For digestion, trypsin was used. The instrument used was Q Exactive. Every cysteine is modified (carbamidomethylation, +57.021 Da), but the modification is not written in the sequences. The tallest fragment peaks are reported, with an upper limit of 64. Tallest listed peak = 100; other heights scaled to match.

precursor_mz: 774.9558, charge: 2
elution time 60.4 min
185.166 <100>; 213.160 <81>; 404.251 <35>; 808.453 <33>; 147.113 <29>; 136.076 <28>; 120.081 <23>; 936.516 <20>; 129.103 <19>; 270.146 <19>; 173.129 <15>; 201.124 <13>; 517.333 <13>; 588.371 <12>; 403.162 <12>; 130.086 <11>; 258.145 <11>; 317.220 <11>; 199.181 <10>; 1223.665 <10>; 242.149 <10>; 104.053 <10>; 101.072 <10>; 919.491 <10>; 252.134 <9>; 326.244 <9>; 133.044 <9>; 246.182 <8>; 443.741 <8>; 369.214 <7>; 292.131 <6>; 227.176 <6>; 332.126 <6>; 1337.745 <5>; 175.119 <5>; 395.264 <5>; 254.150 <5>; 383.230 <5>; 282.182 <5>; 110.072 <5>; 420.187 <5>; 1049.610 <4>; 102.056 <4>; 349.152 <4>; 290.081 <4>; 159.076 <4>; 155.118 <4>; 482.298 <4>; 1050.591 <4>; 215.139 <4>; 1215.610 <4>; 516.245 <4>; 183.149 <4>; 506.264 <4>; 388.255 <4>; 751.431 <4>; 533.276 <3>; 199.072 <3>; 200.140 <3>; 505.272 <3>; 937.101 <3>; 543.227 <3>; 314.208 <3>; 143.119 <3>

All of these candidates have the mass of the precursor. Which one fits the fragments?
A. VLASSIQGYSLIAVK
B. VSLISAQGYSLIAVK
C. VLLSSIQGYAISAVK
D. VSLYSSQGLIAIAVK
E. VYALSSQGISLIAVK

Result: C, VLLSSIQGYAISAVK. Matched ions (b and y): 5 for A, 5 for B, 13 for C, 3 for D and 4 for E.

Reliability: confident
Peak identities: 147.113: y1, 246.182: y2, 317.220: y3, 404.251: y4, 517.333: y5, 588.371: y6, 751.431: y7, 808.453: y8, 936.516: y9, 1049.610: y10, 1223.665: y12, 213.160: b2, 326.244: b3, 129.103: y1-H2O, 130.086: y1-NH3, 919.491: y9-NH3, 395.264: b4-H2O, 482.298: b5-H2O, 185.166: a2, 159.076: SA internal, 173.129: LS-CO internal, 199.181: LL-CO internal, 201.124: LS internal, 227.176: LL internal, 242.149: IQ internal, 258.145: SAV internal, 292.131: GYA internal, 314.208: LLS internal, 349.152: QGY internal, 420.187: QGYA internal, 101.072: Q immonium, 136.076: Y immonium